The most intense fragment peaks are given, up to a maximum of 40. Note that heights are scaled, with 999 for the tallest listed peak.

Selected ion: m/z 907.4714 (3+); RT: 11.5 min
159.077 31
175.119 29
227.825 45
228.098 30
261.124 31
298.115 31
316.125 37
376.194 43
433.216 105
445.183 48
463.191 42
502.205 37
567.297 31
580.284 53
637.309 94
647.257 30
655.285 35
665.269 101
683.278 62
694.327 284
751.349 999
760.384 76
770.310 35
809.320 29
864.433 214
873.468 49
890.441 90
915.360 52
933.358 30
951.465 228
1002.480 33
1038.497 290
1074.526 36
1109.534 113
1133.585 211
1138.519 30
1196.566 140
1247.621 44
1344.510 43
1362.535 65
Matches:
- AKIELSSSNSTEINLPYITADATGPK	0.60
- other	0.40
Precursor neutral mass: 2719.392 Da
Marked peaks:
159.077 31 n/a
175.119 29 n/a
227.825 45 n/a
228.098 30 n/a
261.124 31 n/a
298.115 31 n/a
316.125 37 n/a
376.194 43 n/a
433.216 105 n/a
445.183 48 n/a
463.191 42 n/a
502.205 37 n/a
567.297 31 y11²⁺
580.284 53 n/a
637.309 94 n/a
647.257 30 n/a
655.285 35 n/a
665.269 101 n/a
683.278 62 n/a
694.327 284 n/a
751.349 999 n/a
760.384 76 y8
770.310 35 n/a
809.320 29 n/a
864.433 214 n/a
873.468 49 y9
890.441 90 n/a
915.360 52 n/a
933.358 30 n/a
951.465 228 n/a
1002.480 33 n/a
1038.497 290 n/a
1074.526 36 y21-H2O²⁺
1109.534 113 n/a
1133.585 211 y11
1138.519 30 n/a
1196.566 140 n/a
1247.621 44 b12
1344.510 43 n/a
1362.535 65 n/a

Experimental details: Enzyme used for proteolysis: trypsin. Data acquired on Orbitrap Exploris 240.